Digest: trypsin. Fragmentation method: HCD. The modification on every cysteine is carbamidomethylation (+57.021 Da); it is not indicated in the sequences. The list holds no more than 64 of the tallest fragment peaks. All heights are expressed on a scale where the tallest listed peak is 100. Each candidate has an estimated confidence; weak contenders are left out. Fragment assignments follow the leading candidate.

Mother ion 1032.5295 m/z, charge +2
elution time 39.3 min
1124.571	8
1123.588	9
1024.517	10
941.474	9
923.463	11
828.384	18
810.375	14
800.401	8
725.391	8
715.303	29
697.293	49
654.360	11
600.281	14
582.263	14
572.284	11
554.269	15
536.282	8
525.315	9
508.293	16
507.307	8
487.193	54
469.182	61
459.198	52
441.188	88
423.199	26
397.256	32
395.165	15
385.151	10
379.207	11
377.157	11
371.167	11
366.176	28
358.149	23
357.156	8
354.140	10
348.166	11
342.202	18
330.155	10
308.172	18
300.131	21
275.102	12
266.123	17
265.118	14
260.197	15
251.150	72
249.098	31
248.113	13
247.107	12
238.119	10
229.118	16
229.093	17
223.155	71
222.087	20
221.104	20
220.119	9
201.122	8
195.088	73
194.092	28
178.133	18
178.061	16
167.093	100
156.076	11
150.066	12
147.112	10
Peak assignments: 469.182 (b4-H2O), 487.193 (b4), 459.198 (a4), 697.293 (b6-H2O), 397.256 (y3), 715.303 (b6), 366.176 (int. HID), 423.199 (int. GHID), 358.149 (int. YGH), 300.131 (int. NNA), 308.172 (int. GHI), 342.202 (int. IDI), 828.384 (b7), 508.293 (y4-NH3), 395.165 (int. EQH), 260.197 (y2), 600.281 (b5), 810.375 (b7-H2O), 582.263 (b5-H2O), 265.118 (a2), 275.102 (b2-H2O), 572.284 (a5), 371.167 (int. NNAA), 379.207 (int. QHL), 923.463 (b8-H2O), 377.157 (int. EQH-H2O), 654.360 (y5), 147.112 (y1), 1024.517 (y9), 525.315 (y4), 1123.588 (y10), 941.474 (b8), 507.307 (y4-H2O), 725.391 (y6)
Match: EYGHIDILVNNAAEQHLK
Match confidence: firm, 99%
Modified residues: none; Chemical formula: C91H142N26O29; Calculated mass: 2063.0436 Da; Error: +0.4 ppm; Explained intensity: 47%; Measured neutral mass: 2063.044 Da